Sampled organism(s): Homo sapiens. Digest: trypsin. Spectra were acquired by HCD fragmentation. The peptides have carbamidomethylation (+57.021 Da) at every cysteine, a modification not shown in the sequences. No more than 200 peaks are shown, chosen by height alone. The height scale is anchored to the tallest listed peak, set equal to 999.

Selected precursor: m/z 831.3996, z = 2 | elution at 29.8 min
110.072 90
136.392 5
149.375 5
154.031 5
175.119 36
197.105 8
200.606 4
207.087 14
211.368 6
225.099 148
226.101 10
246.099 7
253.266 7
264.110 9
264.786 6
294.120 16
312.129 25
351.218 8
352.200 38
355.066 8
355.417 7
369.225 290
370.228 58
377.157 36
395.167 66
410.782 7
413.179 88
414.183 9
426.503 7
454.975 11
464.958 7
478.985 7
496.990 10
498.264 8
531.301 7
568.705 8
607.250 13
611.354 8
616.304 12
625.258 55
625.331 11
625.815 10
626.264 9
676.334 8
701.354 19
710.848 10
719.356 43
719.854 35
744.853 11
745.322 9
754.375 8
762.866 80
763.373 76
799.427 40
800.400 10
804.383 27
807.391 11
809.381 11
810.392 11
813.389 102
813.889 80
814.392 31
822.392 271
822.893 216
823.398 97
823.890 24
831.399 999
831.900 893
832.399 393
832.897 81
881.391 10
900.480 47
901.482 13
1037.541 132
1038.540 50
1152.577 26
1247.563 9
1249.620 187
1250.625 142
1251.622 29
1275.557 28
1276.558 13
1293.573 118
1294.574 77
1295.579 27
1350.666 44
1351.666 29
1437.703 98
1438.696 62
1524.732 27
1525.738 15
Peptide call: HSSTPDHTSTLEPPR, probability 0.99
Modifications: none
Molecular formula: C69H108N22O26
Precursor mass error: +2.5 ppm
Bond coverage: 12 of 14
Order not shown by the fragments: S9-T10
What each peak is: 110.072: H immonium | 175.119: y1 | 197.105: a2 | 207.087: b2-H2O | 225.099: b2 | 226.101: b2 13C | 294.120: b3-H2O | 312.129: b3 | 352.200: y3-NH3 | 369.225: y3 | 370.228: y3 13C | 395.167: b4-H2O | 413.179: b4 | 414.183: b4 13C | 498.264: y4 | 607.250: b6-H2O | 611.354: y5 | 616.304: y11-H2O++ | 625.258: b6 | 626.264: b6 13C | 710.848: y13-NH3++ | 719.356: y13++ | 719.854: y13++ 13C | 762.866: y14++ | 763.373: y14++ 13C | 799.427: y7 | 822.392: parent-H2O++ | 822.893: parent-H2O++ 13C | 823.398: parent-H2O++ 13C2 | 831.399: parent++ | 831.900: parent++ 13C | 832.399: parent++ 13C2 | 832.897: parent++ 13C3 | 900.480: y8 | 901.482: y8 13C | 1037.541: y9 | 1038.540: y9 13C | 1152.577: y10 | 1249.620: y11 | 1250.625: y11 13C | 1251.622: y11 13C2 | 1275.557: b12-H2O | 1276.558: b12-H2O 13C | 1293.573: b12 | 1294.574: b12 13C | 1295.579: b12 13C2 | 1350.666: y12 | 1351.666: y12 13C | 1437.703: y13 | 1438.696: y13 13C | 1524.732: y14 | 1525.738: y14 13C